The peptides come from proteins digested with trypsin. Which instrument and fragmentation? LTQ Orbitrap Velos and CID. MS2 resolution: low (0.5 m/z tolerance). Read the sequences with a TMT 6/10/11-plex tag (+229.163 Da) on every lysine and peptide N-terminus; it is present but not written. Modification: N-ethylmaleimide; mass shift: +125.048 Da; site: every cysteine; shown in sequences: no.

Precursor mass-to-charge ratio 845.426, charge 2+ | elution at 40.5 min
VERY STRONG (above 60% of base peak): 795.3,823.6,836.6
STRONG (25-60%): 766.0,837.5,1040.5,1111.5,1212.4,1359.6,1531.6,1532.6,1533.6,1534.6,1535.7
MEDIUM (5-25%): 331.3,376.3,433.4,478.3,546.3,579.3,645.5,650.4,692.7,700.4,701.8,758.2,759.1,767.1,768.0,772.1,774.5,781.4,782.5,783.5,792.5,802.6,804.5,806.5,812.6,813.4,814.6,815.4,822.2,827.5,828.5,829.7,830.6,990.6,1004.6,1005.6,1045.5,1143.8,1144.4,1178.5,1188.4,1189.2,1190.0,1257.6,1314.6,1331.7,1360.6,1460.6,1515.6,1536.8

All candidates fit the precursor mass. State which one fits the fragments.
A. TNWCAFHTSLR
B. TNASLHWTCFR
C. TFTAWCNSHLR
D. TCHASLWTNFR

It is C, TFTAWCNSHLR.

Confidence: 99%
Ion assignments: 836.6 is precursor-H2O++; 1359.6 is y10; 1111.5 is y8; 1040.5 is y7; 1212.4 is y9; 1515.6 is b10; 650.4 is b4; 579.3 is b3; 1178.5 is b7; 478.3 is b2; 1360.6 is y10 isotope; 331.3 is b1